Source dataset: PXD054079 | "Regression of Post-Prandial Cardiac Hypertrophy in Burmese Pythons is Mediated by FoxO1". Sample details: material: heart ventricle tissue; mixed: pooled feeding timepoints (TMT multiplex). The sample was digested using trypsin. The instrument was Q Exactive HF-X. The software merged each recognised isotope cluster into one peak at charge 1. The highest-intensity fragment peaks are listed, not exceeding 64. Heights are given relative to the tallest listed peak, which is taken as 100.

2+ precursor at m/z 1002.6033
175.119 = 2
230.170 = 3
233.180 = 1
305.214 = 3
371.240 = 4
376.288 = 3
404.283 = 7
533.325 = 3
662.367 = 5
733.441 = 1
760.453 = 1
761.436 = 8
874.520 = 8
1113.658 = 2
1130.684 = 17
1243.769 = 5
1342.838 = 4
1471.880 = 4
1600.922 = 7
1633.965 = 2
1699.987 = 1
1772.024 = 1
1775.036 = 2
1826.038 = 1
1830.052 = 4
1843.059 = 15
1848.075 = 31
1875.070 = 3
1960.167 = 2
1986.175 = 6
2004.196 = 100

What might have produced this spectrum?
* (tmtpro)-VEEVIPTK(tmtpro)EPVR - very strong, 99%

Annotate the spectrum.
[(175.119, "y1"), (371.240, "y3"), (1130.684, "y7"), (1243.769, "y8"), (1342.838, "y9"), (1471.880, "y10"), (1600.922, "y11"), (404.283, "b1"), (533.325, "b2"), (662.367, "b3"), (761.436, "b4"), (874.520, "b5"), (1633.965, "b9"), (1113.658, "y7-NH3"), (376.288, "a1"), (733.441, "a4"), (2004.196, "p"), (760.453, "int. PTK(tmtpro)E"), (305.214, "tag ion")]

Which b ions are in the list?
b1, b2, b3, b4, b5 and b9.